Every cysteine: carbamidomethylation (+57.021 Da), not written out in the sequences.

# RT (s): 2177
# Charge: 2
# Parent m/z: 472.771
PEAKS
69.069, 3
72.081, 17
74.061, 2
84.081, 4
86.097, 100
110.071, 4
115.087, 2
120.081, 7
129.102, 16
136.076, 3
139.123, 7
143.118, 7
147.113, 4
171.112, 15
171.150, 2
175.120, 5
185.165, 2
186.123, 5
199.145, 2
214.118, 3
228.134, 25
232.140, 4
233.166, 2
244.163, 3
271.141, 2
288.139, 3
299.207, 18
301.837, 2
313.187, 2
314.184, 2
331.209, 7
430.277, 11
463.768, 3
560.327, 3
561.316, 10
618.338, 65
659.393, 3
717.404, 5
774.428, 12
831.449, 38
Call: IGGVGMVVGR
Match confidence: 0.99
Alternatives: none found
Modified residues: none
Molecular formula: C40H73N13O11S
Monoisotopic mass: 943.5273 Da
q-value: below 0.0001
Measured neutral mass: 943.527 Da
Order not shown by the fragments: none
Annotated peaks: 175.120 y1+, 232.140 y2+, 331.209 y3+, 430.277 y4+, 561.316 y5+, 618.338 y6+, 717.404 y7+, 774.428 y8+, 831.449 y9+, 171.112 b2+, 228.134 b3+, 314.184 y3-NH3+, 143.118 a2+, 463.768 parent-H2O++, 171.150 internal VV-CO, 199.145 internal VV, 214.118 internal GGV, 271.141 internal GGVG, 288.139 internal VGM, 72.081 imm V, 86.097 imm L/I

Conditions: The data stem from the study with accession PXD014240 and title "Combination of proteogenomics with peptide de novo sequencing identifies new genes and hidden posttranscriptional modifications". Material from Sordaria macrospora was analysed. Conditions of this sample: strain: R19027 (wild type); genotype: wild type; genome: PRJNA391581; material: mycelium; time: 7 days; medium: BMM liquid medium; method: trypsin digestion, pH 8. Peptides were produced with trypsin as the protease.